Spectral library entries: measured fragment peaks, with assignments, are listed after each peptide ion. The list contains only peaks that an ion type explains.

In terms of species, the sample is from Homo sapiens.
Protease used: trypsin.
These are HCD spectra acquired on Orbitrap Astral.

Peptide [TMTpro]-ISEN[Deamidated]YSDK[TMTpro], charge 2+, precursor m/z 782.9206
217.082 <0.221>[int(SE)] 305.216 <0.529>[cleaved tag] 390.305 <0.289>[a1] 418.297 <1.000>[b1] 451.318 <0.793>[y1] 505.331 <0.590>[b2] 566.350 <0.315>[y2] 749.397 <0.957>[b4]
816.444 <0.478>[y4] 912.455 <0.188>[b5] 1114.523 <0.839>[b7] 1147.538 <0.431>[y7]
Match probability: 0.99

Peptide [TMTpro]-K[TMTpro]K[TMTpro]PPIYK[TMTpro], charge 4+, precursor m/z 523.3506
305.215 <0.678>[cleaved tag] 390.610 <0.603>[b2^3+] 585.411 <0.360>[b2^2+] 614.385 <1.000>[y2] 677.437 <0.306>[y6^2+] 727.477 <0.268>[y3] 824.522 <0.497>[y4] 921.573 <0.859>[y5]
Match probability: 0.99